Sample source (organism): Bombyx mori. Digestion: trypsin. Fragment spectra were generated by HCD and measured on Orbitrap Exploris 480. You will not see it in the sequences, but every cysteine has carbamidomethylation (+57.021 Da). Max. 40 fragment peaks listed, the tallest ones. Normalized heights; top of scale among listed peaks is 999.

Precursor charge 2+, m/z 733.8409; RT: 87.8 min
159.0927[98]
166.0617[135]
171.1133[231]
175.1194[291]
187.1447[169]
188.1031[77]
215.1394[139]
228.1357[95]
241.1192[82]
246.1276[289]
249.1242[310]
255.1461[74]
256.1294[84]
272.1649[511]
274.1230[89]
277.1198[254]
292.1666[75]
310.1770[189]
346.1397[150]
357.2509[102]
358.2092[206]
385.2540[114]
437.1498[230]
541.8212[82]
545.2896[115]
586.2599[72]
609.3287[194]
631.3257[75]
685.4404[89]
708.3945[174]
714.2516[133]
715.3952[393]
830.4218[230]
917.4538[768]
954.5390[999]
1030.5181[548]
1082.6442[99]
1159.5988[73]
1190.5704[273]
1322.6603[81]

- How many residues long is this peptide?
  A total of 12 residues.

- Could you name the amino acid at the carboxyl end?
  That is arginine (R).

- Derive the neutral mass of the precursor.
  The expression (m/z − 1.00728) × 2 evaluates to 1465.667 Da.

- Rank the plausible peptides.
  FECLSDGLCIPR (0.99)

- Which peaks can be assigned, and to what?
  int. GL 171.1133 | y1 175.1194 | int. CL-CO 246.1276 | a2 249.1242 | y2-NH3 255.1461 | int. CL 274.1230 | b2 277.1198 | y3 385.2540 | b3 437.1498 | y4 545.2896 | y6 715.3952 | y7 830.4218 | y8 917.4538 | y10 1190.5704

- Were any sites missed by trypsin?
  No missed sites.

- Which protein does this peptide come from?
  EGF-like domain-containing protein (692500, A0A8R2GBP3), residues 140 to 151; the same sequence is also encoded elsewhere (other genes: 1).

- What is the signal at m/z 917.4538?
  The ion observed at m/z 917.4538 is y8. It represents the last 8 residues (SDGLCIPR), charge 1+.

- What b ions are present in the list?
  b2 and b3.